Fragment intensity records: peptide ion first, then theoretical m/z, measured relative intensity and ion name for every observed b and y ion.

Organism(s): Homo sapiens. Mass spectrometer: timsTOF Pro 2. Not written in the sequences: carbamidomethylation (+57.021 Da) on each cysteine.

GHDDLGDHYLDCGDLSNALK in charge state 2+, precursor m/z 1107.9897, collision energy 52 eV
peak 445.277 I=63 (y4)
peak 538.226 I=55 (b5)
peak 595.247 I=36 (b6)
peak 645.393 I=57 (y6)
peak 710.274 I=100 (b7)
peak 817.441 I=63 (y8)
peak 847.333 I=45 (b8)
peak 977.472 I=28 (y9)
peak 1010.396 I=51 (b9)
peak 1123.480 I=48 (b10)
peak 1205.583 I=65 (y11)
peak 1238.507 I=32 (b11)
peak 1368.646 I=42 (y12)
peak 1505.705 I=57 (y13)
peak 1570.586 I=45 (b14)

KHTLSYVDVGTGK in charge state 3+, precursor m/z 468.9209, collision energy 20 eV
peak 305.182 I=41 (y3)
peak 338.187 I=79 (y7^2+)
peak 362.203 I=63 (y4)
peak 365.698 I=59 (b6^2+)
peak 415.232 I=51 (b7^2+)
peak 419.719 I=61 (y8^2+)
peak 461.272 I=26 (y5)
peak 463.235 I=50 (y9^2+)
peak 472.745 I=61 (b8^2+)
peak 480.293 I=45 (b4)
peak 522.280 I=16 (b9^2+)
peak 576.299 I=100 (y6)
peak 638.830 I=34 (y12^2+)
peak 675.367 I=23 (y7)
peak 730.388 I=37 (b6)
peak 829.457 I=8 (b7)
peak 838.430 I=44 (y8)
peak 925.463 I=34 (y9)
peak 944.484 I=34 (b8)
peak 1139.594 I=20 (y11)

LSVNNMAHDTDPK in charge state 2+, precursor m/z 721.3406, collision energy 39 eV
peak 575.267 I=49 (y5)
peak 712.326 I=62 (y6)
peak 730.355 I=53 (b7)
peak 783.363 I=62 (y7)
peak 914.404 I=47 (y8)
peak 982.441 I=40 (b9)
peak 1028.447 I=100 (y9)
peak 1083.489 I=24 (b10)
peak 1198.516 I=49 (b11)

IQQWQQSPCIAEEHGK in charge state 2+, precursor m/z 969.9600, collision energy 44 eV
peak 470.236 I=62 (y4)
peak 599.278 I=100 (y5)
peak 670.315 I=25 (y6)
peak 684.346 I=52 (b5)
peak 899.437 I=48 (b7)
peak 1040.483 I=17 (y9)
peak 1255.574 I=99 (y11)
peak 1569.711 I=85 (y13)

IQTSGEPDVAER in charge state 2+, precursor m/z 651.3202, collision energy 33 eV
peak 474.267 I=78 (y4)
peak 686.347 I=94 (y6)
peak 815.389 I=59 (y7)
peak 959.443 I=100 (y9)
peak 1060.491 I=83 (y10)

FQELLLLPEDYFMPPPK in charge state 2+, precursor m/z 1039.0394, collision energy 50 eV
peak 276.134 I=67 (b2)
peak 405.177 I=100 (b3)
peak 438.271 I=42 (y4)
peak 518.261 I=58 (b4)
peak 631.345 I=54 (b5)
peak 744.429 I=49 (b6)
peak 857.513 I=67 (b7)
peak 879.443 I=36 (y7)
peak 1220.566 I=37 (y10)